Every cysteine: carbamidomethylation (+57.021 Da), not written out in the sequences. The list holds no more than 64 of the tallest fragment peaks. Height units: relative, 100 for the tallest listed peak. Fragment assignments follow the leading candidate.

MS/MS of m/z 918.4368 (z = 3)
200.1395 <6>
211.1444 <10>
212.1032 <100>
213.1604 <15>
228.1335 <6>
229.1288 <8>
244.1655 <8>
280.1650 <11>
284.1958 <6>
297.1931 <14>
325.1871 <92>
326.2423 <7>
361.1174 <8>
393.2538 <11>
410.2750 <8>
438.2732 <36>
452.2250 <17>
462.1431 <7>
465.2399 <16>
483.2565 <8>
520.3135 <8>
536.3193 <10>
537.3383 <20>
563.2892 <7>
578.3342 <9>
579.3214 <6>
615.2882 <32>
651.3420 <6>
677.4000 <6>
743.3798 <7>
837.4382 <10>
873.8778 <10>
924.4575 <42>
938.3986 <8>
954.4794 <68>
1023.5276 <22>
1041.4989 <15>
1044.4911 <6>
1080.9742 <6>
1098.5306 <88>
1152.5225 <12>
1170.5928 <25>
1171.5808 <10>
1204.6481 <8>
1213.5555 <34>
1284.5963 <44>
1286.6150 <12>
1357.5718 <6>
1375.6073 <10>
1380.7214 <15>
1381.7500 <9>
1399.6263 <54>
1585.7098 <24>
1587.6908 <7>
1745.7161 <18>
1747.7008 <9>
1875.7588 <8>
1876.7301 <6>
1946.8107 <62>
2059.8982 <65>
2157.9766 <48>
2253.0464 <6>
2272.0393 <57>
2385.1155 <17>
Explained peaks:
* 452.2250 = y3
* 615.2882 = y4
* 743.3798 = y5
* 954.4794 = y7
* 1041.4989 = y8
* 1098.5306 = y9
* 1213.5555 = y10
* 1284.5963 = y11
* 1399.6263 = y12
* 1585.7098 = y13
* 1745.7161 = y14
* 2157.9766 = y18
* 483.2565 = b5
* 2253.0464 = y19-18
* 465.2399 = b5-18
* 578.3342 = b6-18
* 579.3214 = b6-17
* 677.4000 = b7-18
* 228.1335 = a3
* 284.1958 = internal VLA
* 325.1871 = internal PNI
* 326.2423 = internal ILV
* 361.1174 = internal AEC
* 438.2732 = internal PNIL
* 462.1431 = internal CWD
* 537.3383 = internal PNILV
Rank 1: GTPNILVLAECWDADGSPNKYNYR
Confidence: very high
PTMs: only the fixed ones
Elemental formula: C121H181N33O39S
Matched intensity: 51%
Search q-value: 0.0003
Taxon: Verticillium dahliae
Observed mass: 2752.289 Da
Residues the ladder does not order: G1-I5, V7-E10, P18-N19, N22-R24

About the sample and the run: Sample from Verticillium dahliae JR2. Sample details: strain: JR2; material: mycelium; medium: potato dextrose medium; time: 72 h growth; extract: GFP-Trap affinity pull-down. enzyme=trypsin. The mass spectrometer used for acquisition was Q Exactive HF. Fragment m/z values are singly charged equivalents where a charge could be assigned, and as recorded otherwise.